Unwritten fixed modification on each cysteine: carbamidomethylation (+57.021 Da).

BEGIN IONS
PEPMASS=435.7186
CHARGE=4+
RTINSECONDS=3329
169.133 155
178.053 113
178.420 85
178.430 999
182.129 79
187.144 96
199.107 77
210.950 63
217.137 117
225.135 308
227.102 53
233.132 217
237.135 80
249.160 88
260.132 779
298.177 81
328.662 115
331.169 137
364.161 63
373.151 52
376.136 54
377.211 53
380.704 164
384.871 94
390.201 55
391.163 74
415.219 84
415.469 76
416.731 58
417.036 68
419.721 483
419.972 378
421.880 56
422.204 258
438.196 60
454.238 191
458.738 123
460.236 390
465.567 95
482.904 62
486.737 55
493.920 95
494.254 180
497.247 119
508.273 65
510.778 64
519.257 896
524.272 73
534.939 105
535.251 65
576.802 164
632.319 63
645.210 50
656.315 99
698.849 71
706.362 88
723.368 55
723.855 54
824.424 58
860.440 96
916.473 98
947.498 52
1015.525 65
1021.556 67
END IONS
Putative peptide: M[Oxidation]LTPEHVFIHPGW[Dioxidation]K [0.80]
Neutral mass: 1738.845 Da
Peaks accounted for:
ion	m/z
a2	233.13
y4^2	260.13
b3-CH4SO	298.18
y5^2	328.66
int. PEH	364.16
int. PGW[Dioxidation]	373.15
y9^3	384.87
p-CH4SO^4	419.72
p-CH4SO^4 13C	419.97
y3	422.20
y7^2	458.74
y11^3	460.24
y12^3	493.92
y8^2	508.27
y4	519.26
b5-CH4SO	524.27
y9^2	576.80
y10-H2O^2	632.32
y5	656.32
y7	916.47

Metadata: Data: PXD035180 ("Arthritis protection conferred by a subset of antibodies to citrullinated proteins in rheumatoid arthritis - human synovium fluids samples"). Material from Homo sapiens was analysed. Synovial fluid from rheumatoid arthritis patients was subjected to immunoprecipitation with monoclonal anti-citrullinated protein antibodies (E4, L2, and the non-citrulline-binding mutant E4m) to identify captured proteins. Sample details: material: synovial fluid, immunoprecipitated; clinical group: rheumatoid arthritis. The proteins were cleaved with trypsin. The spectra come from Orbitrap Fusion Lumos, and fragmentation was by HCD.